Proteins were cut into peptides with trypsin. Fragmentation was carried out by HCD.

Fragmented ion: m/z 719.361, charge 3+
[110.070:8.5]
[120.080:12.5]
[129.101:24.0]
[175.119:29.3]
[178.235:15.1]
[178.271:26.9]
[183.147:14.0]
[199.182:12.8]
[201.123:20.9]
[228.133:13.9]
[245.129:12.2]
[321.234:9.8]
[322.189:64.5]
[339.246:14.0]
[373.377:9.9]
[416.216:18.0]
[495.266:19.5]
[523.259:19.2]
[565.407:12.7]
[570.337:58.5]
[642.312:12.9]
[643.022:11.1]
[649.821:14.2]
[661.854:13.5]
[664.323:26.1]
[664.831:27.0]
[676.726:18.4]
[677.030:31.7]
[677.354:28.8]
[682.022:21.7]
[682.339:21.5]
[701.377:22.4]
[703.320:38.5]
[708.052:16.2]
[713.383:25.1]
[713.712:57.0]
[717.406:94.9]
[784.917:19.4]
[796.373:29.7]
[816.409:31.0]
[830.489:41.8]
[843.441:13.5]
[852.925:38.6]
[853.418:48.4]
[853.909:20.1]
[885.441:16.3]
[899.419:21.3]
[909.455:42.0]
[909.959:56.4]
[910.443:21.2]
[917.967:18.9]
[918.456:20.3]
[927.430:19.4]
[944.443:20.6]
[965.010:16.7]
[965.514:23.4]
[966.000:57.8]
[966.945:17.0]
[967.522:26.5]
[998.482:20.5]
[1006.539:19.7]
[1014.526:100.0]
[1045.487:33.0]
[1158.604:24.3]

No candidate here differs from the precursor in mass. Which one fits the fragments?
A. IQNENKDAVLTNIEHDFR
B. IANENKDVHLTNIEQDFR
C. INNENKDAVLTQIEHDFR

C fits best. b and y ions matched to peaks: 5 for A, 3 for B and 13 for C.

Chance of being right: 99%
Labelled peaks:
| m/z | ion |
|---|---|
| 110.070 | H immonium |
| 120.080 | F immonium |
| 175.119 | y1 |
| 228.133 | b2 |
| 322.189 | y2 |
| 523.259 | y8 2+ |
| 703.320 | y5 |
| 816.409 | y6 |
| 843.441 | y14 2+ |
| 899.419 | b8 |
| 917.967 | b16 2+ |
| 927.430 | y7-NH3 |
| 944.443 | y7 |
| 998.482 | b9 |
| 1045.487 | y8 |
| 1158.604 | y9 |